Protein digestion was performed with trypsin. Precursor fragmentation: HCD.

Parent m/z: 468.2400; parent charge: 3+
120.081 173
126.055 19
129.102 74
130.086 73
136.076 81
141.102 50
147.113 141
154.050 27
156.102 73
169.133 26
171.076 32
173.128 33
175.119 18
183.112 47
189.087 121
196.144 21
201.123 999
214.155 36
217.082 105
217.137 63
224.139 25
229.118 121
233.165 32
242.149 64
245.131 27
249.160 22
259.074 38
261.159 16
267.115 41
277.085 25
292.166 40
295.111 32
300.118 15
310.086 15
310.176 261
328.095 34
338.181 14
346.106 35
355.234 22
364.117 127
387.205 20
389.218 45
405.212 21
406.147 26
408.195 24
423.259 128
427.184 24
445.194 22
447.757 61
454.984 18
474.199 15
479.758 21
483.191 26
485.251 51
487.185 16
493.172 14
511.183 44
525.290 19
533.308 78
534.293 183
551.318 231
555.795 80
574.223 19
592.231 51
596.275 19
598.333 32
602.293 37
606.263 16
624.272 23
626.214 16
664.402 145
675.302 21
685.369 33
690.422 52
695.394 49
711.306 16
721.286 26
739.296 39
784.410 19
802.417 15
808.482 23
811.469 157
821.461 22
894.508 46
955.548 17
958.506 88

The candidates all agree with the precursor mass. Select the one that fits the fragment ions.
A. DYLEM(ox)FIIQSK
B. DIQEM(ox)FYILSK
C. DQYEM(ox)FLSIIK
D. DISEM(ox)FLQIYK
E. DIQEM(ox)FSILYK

D = DISEM(ox)FLQIYK. b and y ions that find a matching peak: 1 for A, 2 for B, 1 for C, 12 for D and 4 for E.

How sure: 0.90
Fragment matches:
y1	147.113
y2	310.176
y3	423.259
y4	551.318
y5	664.402
y6	811.469
y7	958.506
y7^2+	479.758
b2	229.118
b4	445.194
b5	592.231
b6	739.296
y1-18	129.102
y1-17	130.086
y2-18	292.166
y4-18	533.308
y4-17	534.293
y7-64	894.508
y7-64^2+	447.757
b4-18	427.184
b6-64	675.302
b6-18	721.286
a2	201.123
a6	711.306
internal SE-28	189.087
internal LQ-28	214.155
internal SE	217.082
internal FL-28	233.165
internal LQ	242.149
internal EM(ox)-18	259.074
internal FL	261.159
internal M(ox)F-28	267.115
internal EM(ox)	277.085
internal M(ox)F	295.111
internal SEM(ox)-18	346.106
internal LQI	355.234
internal SEM(ox)	364.117
internal FLQ	389.218
internal QIY	405.212
internal M(ox)FL	408.195
internal SEM(ox)F	511.183
imm(F)	120.081
imm(Y)	136.076